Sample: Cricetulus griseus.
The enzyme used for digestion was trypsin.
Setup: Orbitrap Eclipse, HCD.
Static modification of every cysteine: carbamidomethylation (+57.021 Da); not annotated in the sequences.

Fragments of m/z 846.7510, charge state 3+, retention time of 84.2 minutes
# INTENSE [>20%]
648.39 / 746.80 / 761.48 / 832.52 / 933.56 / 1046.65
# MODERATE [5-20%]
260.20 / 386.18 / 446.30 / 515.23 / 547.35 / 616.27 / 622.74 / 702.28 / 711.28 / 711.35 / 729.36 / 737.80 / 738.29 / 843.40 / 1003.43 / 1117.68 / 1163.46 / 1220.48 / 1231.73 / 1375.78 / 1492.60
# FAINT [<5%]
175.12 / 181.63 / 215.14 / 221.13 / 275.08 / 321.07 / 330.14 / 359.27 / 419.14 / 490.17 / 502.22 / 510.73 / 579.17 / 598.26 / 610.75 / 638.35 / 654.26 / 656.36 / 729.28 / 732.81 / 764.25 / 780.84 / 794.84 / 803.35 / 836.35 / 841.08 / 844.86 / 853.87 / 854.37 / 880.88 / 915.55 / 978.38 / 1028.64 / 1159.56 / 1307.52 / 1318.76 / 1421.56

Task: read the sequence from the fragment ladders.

With a charge of 3+, the precursor at m/z 846.7510 amounts to 2537.231 Da as a neutral molecule.

Start at 19.018 (water plus a proton) and follow the y series from the C-terminus:
y2 260.20: +241.18 = tentatively K + L/I, order unknown
y3 359.27: +99.07 = V
y4 446.30: +87.03 = S
y5 547.35: +101.05 = T
y6 648.39: +101.04 = T
y7 761.48: +113.09 = L/I
y8 832.52: +71.04 = A
y9 933.56: +101.04 = T
y10 1046.65: +113.09 = L/I
y11 1117.68: +71.03 = A
y12 1231.73: +114.05 = N
y13 1318.76: +87.03 = S
y14 1375.78: +57.02 = G
Intact peptide (MH+) less the final y ion: 1162.46 = a gap, not read here

Starting from a proton (1.007), the b series reads from the N-terminus:
b? 386.18: +385.17 = a gap, not read here
b? 515.23: +129.05 = E
b? 616.27: +101.04 = T
b? 729.36: +113.09 = L/I
b? 843.40: +114.04 = N
b? 1003.43: +160.03 = C(+57.02)
b? 1163.46: +160.03 = C(+57.02)
b? 1220.48: +57.02 = G
b? 1307.52: +87.04 = S
b? 1421.56: +114.04 = N
b? 1492.60: +71.04 = A

These singly charged ions give only part of the sequence: [gap 385.17]ETLNCCGSNALTALTTSV[gap 241.18]. L is written for L/I.

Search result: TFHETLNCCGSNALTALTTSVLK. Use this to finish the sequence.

Gap 385.17 -> TFH (385.175)
Gap 241.18 -> LK (241.179)
Calculated mass 2537.225 Da; observed 2537.231 Da.

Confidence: 99%
Peak labels:
y4-NH3²⁺ 215.14
a2 221.13
y2 260.20
int NC 275.08
int CC 321.07
int GSNA 330.14
y3 359.27
b3 386.18
int CGSN 419.14
y4 446.30
b8²⁺ 502.22
b4 515.23
y5 547.35
b5-H2O 598.26
b10²⁺ 610.75
b5 616.27
y6 648.39
b11²⁺ 654.26
b12-H2O²⁺ 702.28
b12²⁺ 711.28
b6-H2O 711.35
b6 729.36
b13-H2O²⁺ 737.80
b13-NH3²⁺ 738.29
b13²⁺ 746.80
y7 761.48
b14-NH3²⁺ 794.84
b14²⁺ 803.35
y8 832.52
precursor-NH3³⁺ 841.08
b7 843.40
b15-H2O²⁺ 844.86
b15²⁺ 853.87
b15²⁺ 13C 854.37
y9-H2O 915.55
y9 933.56
b8 1003.43
y10-H2O 1028.64
y10 1046.65
y11 1117.68
b9 1163.46
b10 1220.48
y12 1231.73
b11 1307.52
y13 1318.76
y14 1375.78
b12 1421.56
b13 1492.60